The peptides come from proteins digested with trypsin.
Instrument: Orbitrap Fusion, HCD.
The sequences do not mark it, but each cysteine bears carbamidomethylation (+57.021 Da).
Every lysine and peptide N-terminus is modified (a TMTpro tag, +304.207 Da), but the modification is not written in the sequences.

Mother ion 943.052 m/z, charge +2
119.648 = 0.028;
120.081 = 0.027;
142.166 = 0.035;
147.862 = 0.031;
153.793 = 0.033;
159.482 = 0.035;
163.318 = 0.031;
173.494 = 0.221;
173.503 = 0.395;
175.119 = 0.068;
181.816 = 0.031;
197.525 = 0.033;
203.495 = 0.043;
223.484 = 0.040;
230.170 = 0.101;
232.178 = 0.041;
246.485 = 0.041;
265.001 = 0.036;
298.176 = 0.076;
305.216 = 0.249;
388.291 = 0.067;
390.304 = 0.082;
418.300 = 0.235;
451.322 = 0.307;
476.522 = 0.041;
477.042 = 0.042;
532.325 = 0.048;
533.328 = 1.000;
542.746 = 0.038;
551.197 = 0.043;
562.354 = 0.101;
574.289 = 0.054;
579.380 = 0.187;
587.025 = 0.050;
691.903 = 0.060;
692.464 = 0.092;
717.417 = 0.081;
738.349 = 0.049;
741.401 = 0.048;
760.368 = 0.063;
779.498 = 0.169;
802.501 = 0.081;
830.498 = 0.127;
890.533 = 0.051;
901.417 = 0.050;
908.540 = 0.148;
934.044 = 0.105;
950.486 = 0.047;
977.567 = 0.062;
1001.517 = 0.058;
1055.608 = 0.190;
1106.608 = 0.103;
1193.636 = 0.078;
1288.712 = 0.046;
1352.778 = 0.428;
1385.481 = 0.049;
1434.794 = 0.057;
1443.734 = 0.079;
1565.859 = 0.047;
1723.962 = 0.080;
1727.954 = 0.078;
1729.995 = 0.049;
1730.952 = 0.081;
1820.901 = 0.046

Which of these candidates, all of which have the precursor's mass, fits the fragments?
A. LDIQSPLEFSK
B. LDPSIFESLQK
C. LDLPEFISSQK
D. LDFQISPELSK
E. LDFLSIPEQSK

It is B, LDPSIFESLQK. Count the b and y ions that match: 5 for A, 15 for B, 6 for C, 5 for D and 5 for E.

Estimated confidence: 0.99
Assigned peaks:
533.328 → b(2)
1352.778 → y(9)
451.322 → y(1)
305.216 → cleaved tag
418.300 → b(1)
1055.608 → y(6)
579.380 → y(2)
779.498 → y(4)
908.540 → y(5)
830.498 → b(5)
934.044 → precursor-H2O++
1106.608 → b(7)
562.354 → y(2)-NH3
692.464 → y(3)
390.304 → a(1)
802.501 → a(5)
717.417 → b(4)
1193.636 → b(8)
298.176 → internal PSI
977.567 → b(6)
1434.794 → b(10)
574.289 → internal PSIFE
890.533 → y(5)-H2O
1288.712 → b(9)-H2O
120.081 → imm(F)
Likely interfering peptide: GDCTVLKPTLMAAVPEIMDR (3+, m/z 942.51): y(1) 175.119, b(4) 738.349, y(6) 760.368, y(9) 1001.517, y(13) 1443.734